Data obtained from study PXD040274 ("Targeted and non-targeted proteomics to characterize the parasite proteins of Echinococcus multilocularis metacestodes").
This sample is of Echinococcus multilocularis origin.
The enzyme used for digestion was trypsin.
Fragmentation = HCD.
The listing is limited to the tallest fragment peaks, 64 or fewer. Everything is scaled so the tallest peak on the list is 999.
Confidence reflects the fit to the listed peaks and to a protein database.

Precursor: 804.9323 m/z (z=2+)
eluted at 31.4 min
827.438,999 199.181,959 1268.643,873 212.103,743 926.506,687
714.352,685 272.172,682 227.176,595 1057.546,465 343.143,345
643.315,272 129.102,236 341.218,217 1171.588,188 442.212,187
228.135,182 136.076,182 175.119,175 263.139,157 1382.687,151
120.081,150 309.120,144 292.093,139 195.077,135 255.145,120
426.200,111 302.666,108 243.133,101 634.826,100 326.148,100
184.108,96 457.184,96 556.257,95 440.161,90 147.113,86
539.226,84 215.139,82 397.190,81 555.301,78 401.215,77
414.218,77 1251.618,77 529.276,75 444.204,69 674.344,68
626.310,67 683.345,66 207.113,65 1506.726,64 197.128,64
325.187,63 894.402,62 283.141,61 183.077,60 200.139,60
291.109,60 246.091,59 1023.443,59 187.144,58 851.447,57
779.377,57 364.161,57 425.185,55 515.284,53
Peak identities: 175.12 -> y1, 272.17 -> y2, 401.22 -> y3, 529.28 -> y4, 643.32 -> y5, 714.35 -> y6, 827.44 -> y7, 414.22 -> y7²⁺, 926.51 -> y8, 1057.55 -> y9, 1171.59 -> y10, 1268.64 -> y11, 634.83 -> y11²⁺, 1382.69 -> y12, 227.18 -> b2, 341.22 -> b3, 255.15 -> y2-NH3, 1251.62 -> y11-NH3, 626.31 -> y11-NH3²⁺, 199.18 -> a2, 184.11 -> internal-NP-CO, 200.14 -> internal-IN-CO, 212.10 -> internal-NP, 228.14 -> internal-IN, 246.09 -> internal-NM, 325.19 -> internal-INP, 326.15 -> internal-NPN, 343.14 -> internal-PNM, 442.21 -> internal-PNMV, 457.18 -> internal-NPNM
Proposed sequence: LINPNMVIANQEPR
Confidence: very strong, 99%
PTMs: none | Precursor error: +2.9 ppm | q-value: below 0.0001 | Measured neutral mass: 1607.850 Da | Order not fixed by the main ion series: none